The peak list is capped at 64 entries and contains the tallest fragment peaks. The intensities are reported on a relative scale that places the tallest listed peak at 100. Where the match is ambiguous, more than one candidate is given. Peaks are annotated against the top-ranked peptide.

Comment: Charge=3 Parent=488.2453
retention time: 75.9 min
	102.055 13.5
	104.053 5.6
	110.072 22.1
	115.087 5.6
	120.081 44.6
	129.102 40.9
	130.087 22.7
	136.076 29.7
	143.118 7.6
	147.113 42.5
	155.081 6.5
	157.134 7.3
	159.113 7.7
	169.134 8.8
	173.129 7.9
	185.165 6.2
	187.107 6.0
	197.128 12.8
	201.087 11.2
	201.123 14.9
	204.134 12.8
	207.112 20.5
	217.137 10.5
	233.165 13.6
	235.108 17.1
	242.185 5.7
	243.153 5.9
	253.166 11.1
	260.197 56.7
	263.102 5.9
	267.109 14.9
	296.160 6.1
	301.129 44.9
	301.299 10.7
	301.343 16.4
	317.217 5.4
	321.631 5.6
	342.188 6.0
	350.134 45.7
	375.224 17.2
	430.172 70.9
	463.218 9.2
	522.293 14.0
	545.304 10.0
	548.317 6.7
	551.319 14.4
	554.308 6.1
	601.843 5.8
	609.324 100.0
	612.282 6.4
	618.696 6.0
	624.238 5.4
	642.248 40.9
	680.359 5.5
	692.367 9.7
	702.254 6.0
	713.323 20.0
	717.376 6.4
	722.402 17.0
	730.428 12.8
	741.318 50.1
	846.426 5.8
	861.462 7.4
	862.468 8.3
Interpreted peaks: 147.11 = y1, 260.20 = y2, 375.22 = y3, 522.29 = y4, 609.32 = y5, 722.40 = y6, 301.13 = b2, 430.17 = b3, 642.25 = b5, 321.63 = b5++, 741.32 = b6, 129.10 = y1-H2O, 130.09 = y1-NH3, 242.19 = y2-H2O, 296.16 = y5-H2O++, 624.24 = b5-H2O, 713.32 = a6, 173.13 = internal-IS-CO, 201.12 = internal-IS, 207.11 = internal-SF-CO, 235.11 = internal-SF, 263.10 = internal-FD, 267.11 = internal-HE, 350.13 = internal-SFD, 463.22 = internal-ISFD, 102.06 = imm E, 110.07 = imm H, 120.08 = imm F, 136.08 = imm Y
Leading candidate: YHEPDVISFDLK (prob. 99%)
Modified residues: none
Molecular formula: C68H99N15O21
Calculated monoisotopic mass: 1461.7140 Da
Precursor mass error: +0.1 ppm
Backbone bonds with an ion: 9 of 11
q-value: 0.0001
Protein match: Contactin-associated protein-like 4 (Cntnap4, Q99P47)
Organism: Mus musculus

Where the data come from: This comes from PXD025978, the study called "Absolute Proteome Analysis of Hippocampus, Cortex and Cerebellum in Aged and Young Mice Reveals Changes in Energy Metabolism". The biological source of the sample is Mus musculus. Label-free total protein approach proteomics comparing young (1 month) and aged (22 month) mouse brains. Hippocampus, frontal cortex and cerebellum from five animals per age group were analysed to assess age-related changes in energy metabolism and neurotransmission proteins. The sample: strain: C57BL/10J; extract: SDS lysate, MED FASP LysC and trypsin digest. The peptides result from digestion with trypsin. Acquired on Q Exactive HF with HCD.